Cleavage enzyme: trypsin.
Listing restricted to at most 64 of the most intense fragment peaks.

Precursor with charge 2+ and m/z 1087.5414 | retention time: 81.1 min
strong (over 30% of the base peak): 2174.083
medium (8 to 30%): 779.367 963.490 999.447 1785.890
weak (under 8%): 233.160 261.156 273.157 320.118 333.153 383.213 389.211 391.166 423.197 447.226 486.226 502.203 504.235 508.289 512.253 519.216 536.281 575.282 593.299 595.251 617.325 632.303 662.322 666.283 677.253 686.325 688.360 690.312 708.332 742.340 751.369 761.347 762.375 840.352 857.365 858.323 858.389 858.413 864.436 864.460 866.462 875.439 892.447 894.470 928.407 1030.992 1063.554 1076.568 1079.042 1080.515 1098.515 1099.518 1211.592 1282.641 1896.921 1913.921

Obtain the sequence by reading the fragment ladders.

Charge 2+ and m/z 1087.5414 put the neutral mass of the precursor at 2173.068 Da.

Starting from water plus a proton (19.018), the y series reads from the C-terminus:
y ion 383.213: +364.195 = residues left unassigned
y ion 512.253: +129.040 = E
y ion 742.340: +230.087 = a gap that fits E + T (order open)
y ion 857.365: +115.025 = D
y ion 928.407: +71.042 = A
y ion 999.447: +71.040 = A
y ion 1098.515: +99.068 = V
y ion 1211.592: +113.077 = L/I
y ion 1282.641: +71.049 = A
y ion 1785.890: +503.249 = residues left unassigned
Remaining mass between the last y ion and MH+: 388.19 = residues left unassigned

b ladder (N-terminus first), start = proton (1.007):
b2 261.156: +260.149 = a gap that fits F + L/I (order open)
b3 389.211: +128.055 = Q
b4 536.281: +147.070 = F
b5 593.299: +57.018 = G
b6 708.332: +115.033 = D
b7 779.367: +71.035 = A
b8 892.447: +113.080 = L/I
b9 963.490: +71.043 = A
b10 1076.568: +113.078 = L/I

So far the sequence reads [260.149]QFGDALALVAAD[230.087]E[364.195], with masses in place of the unread parts. L = Leu or Ile.

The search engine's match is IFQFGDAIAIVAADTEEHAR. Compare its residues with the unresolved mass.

260.149 = IF (calculated 260.152)
230.087 = TE (calculated 230.090)
364.195 = HAR (calculated 364.197)
Calculated mass 2173.080 Da; observed 2173.068 Da.

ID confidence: 99%
Annotated peaks: a2 = 233.160, b2 = 261.156, QFG internal = 333.153, y3 = 383.213, b3 = 389.211, FQF internal = 423.197, a4 = 508.289, y4 = 512.253, b4 = 536.281, b5-H2O = 575.282, b5 = 593.299, b6-H2O = 690.312, b6 = 708.332, y6 = 742.340, a7 = 751.369, b7-H2O = 761.347, b7 = 779.367, y7-NH3 = 840.352, y7 = 857.365, a8 = 864.460, b8-NH3 = 875.439, b8 = 892.447, y8 = 928.407, b9 = 963.490, y9 = 999.447, y19 2+ = 1030.992, b10 = 1076.568, precursor-NH3 2+ = 1079.042, y10-H2O = 1080.515, y10 = 1098.515, y10 13C = 1099.518, y11 = 1211.592, y12 = 1282.641, y17 = 1785.890, y18-NH3 = 1896.921, y18 = 1913.921, precursor = 2174.083